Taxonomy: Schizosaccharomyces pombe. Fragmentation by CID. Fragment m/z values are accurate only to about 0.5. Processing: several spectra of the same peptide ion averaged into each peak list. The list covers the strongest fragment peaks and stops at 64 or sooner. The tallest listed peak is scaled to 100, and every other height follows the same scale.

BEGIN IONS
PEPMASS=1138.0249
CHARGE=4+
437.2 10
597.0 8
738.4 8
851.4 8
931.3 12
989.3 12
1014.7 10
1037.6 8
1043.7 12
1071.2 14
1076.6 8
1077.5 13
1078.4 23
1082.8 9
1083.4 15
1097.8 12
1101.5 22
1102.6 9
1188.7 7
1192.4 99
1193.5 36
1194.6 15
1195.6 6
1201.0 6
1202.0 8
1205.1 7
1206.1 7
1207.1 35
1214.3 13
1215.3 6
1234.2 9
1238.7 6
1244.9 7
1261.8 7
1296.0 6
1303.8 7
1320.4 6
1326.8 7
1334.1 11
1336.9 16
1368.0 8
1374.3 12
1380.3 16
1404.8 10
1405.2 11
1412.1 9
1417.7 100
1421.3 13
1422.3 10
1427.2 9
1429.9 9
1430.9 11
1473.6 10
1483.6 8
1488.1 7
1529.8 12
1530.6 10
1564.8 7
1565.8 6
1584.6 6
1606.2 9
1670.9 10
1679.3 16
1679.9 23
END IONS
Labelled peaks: 437.2 -> y3; 738.4 -> y5; 851.4 -> y6; 1192.4 -> y9; 597.0 -> y9++; 1320.4 -> y10; 1584.6 -> y12; 1076.6 -> y17++; 1430.9 -> y24++; 1488.1 -> y25++; 1207.1 -> y32+++; 931.3 -> b7; 1101.5 -> b9; 1483.6 -> b27++; 989.3 -> b27+++; 1564.8 -> b28++; 1043.7 -> b28+++; 1679.3 -> b30++; 1404.8 -> b37+++; 1083.4 -> b9-H2O; 1606.2 -> b29-H2O++; 1077.5 -> y8-H2O or b29+++; 1078.4 -> y8-NH3 or y27+++; 1417.7 -> b26-H2O++ or y37+++; 1102.6 -> b9 13C; 1193.5 -> y9 13C
Rank 1: IWIEM(ox)EIGITGGEEDGVDNSHVSHTELYTQPEDIWDVYR
Confidence in the match: secure
Not ruled out: none close
Calculated mass: 4548.0704 Da
Protein: Fructose-bisphosphate aldolase (fba1, P36580)
Organism: Schizosaccharomyces pombe
Residues whose order the peaks leave open: I1-I7, G8-I9, T10-E14, G16-V22, S23-L27, P31-D33, W35-D36, Y38-R39